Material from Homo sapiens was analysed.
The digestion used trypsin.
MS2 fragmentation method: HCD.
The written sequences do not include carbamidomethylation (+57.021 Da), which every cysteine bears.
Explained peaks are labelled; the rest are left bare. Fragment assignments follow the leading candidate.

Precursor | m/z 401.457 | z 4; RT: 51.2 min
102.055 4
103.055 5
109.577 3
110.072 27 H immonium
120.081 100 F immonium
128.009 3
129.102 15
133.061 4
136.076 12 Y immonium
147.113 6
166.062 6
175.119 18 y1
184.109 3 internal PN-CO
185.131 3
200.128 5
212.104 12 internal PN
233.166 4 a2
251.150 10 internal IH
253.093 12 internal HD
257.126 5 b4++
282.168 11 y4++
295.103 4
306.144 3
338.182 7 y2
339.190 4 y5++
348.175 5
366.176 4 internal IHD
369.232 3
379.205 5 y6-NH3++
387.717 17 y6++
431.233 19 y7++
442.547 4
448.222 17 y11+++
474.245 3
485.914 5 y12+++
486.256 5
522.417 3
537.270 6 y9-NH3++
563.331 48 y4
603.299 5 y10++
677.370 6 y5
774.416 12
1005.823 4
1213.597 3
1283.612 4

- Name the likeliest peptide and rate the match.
    FIHDQTSPNPKYR (confidence 0.99)

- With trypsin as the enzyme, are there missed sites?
  The chain stayed uncut after K11, which makes 1.

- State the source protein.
  Tricarboxylate transport protein, mitochondrial (SLC25A1, P53007), residues 150 to 162.